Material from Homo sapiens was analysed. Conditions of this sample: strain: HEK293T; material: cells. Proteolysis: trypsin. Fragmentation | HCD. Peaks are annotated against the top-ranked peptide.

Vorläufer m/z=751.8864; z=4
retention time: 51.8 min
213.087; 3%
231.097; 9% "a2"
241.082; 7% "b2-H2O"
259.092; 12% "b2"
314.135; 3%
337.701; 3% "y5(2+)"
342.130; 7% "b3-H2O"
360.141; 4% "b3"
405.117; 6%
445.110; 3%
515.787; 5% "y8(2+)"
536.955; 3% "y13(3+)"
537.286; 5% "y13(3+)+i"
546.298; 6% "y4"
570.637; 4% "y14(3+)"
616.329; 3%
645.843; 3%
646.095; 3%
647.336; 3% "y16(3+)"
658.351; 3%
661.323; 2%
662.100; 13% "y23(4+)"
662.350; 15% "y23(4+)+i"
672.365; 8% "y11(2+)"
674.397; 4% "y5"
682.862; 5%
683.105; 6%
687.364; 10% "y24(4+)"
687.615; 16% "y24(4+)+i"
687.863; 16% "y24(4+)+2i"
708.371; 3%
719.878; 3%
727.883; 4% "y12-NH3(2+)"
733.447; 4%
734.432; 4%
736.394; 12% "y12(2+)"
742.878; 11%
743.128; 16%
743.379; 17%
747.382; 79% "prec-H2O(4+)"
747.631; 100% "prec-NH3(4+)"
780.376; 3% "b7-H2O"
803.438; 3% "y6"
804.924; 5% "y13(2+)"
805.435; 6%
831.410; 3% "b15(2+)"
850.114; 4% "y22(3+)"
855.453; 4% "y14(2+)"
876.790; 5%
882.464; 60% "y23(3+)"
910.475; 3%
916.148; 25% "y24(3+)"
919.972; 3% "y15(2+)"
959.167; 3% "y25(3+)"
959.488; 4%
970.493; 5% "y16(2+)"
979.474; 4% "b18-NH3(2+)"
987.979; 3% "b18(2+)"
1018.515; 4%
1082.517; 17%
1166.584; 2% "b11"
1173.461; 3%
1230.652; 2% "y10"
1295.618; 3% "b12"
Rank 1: EETPGQRPAVTETHQLAELNEKKNER
Assignment confidence: 0.99
Modifications: none | Chemical formula: C125H206N40O46 | Calculated monoisotopic mass: 3003.5010 Da | Intensity explained: 77% | From protein: Serine/arginine repetitive matrix protein 2 (SRRM2, Q9UQ35) | Residues: 109-134 | Observed mass: 3003.516 Da